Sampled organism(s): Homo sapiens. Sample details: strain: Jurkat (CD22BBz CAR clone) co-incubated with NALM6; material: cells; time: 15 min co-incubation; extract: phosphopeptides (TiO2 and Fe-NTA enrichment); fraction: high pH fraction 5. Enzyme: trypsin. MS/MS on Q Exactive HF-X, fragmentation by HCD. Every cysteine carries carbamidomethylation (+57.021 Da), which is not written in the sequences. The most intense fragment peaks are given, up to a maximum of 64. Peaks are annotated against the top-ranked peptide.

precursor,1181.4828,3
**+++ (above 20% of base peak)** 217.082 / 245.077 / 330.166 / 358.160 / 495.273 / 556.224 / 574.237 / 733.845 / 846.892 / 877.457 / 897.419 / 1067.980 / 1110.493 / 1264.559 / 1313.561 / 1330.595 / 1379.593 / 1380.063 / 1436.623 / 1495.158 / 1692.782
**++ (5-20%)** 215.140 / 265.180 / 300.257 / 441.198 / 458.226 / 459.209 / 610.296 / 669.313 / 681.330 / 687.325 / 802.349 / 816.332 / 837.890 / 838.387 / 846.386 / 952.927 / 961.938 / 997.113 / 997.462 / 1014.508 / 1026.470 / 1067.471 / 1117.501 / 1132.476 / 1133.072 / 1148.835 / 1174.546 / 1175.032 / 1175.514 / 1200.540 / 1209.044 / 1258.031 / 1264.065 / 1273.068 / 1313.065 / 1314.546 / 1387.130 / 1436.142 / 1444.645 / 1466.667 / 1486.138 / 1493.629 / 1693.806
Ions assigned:
265.180  y_2 +NK[+4.0251]
495.273  y_4 +TE
610.296  y_5 +D
681.330  y_6 +A
877.457  y_8 +PV
1014.508  y_9 +H
1466.667  y_13
733.845  y_13 2+
1692.782  y_15 +PE
846.892  y_15 2+
897.419  y_16 2+ +T
961.938  y_17 2+ +E
1026.470  y_18 2+ +E
245.077  b_2 +DE
358.160  b_3 +L
459.209  b_4 +T
574.237  b_5 +D
687.325  b_6 +L
802.349  b_7 +D
837.890  y_15-H2O 2+
838.387  y_15-NH3 2+
952.927  y_17-H2O 2+
1067.980  y_19-H3PO4 2+
1117.501  y_20-H3PO4 2+
1174.546  y_21-H3PO4 2+
1258.031  y_22-H3PO4 2+
1379.593  y_24-H3PO4 2+
1493.629  y_26-H3PO4 2+
441.198  b_4-H2O
556.224  b_5-H2O
669.313  b_6-H2O
217.082  a_2
330.166  a_3
1148.835  precursor-H3PO4 3+
215.140  internal LT
Proposed peptides:
* DELTDLDQS[+79.9663]NVT[+79.9663]EETPEGEEHHPVADTENK[+4.0251] - 0.90
* DELTDLDQS[+79.9663]NVTEET[+79.9663]PEGEEHHPVADTENK[+4.0251] - 0.05
Modified residues: phosphorylation on S9, phosphorylation on T12 and a SILAC label on K30
Elemental formula: C138H210[2H]4N38O67P2
Mass error: +0.9 ppm
Bond coverage: 17 of 29
From protein: Isoform 3 of SERPINE1 mRNA-binding protein 1 (SERBP1, Q8NC51-3)
Neutral mass: 3541.427 Da
Stretches of unproven order: D1-E2, Q8-T12, P16-E17, G18-H21, P23-V24, T27-E28, N29-K30